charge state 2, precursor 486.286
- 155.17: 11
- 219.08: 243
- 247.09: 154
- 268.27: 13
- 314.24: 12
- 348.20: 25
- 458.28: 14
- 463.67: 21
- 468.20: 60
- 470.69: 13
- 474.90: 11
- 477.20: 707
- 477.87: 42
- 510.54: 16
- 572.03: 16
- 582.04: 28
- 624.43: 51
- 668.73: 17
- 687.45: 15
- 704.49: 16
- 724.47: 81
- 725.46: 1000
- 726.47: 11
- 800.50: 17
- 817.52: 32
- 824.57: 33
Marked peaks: y6 (725.46), precursor-H2O++ (477.20), a2 (219.08), b2 (247.09), y5 (624.43), y7 (824.57), b7 (817.52), b3 (348.20), y2 (268.27), y6 iso1 (726.47), y1 (155.17)
Match: FVTNELLK(+8)
Est. probability: 99%
Monoisotopic mass: 970.5579 Da
Bond coverage: 5 of 7
Species: Staphylococcus aureus
Precursor neutral mass: 970.557 Da
Stretches of unproven order: N4-L6

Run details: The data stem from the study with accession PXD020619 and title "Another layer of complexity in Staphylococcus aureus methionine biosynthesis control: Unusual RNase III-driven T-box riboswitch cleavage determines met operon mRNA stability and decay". Sample from Staphylococcus aureus subsp. aureus str. Newman. Sample conditions: strain: Newman; material: cells; medium: chemically defined medium without methionine; treatment: methionine addition after methionine deprivation; dose: 10 mM methionine. Enzymatic digestion was performed using trypsin. Low-resolution MS/MS; allow 0.5 m/z on fragment masses.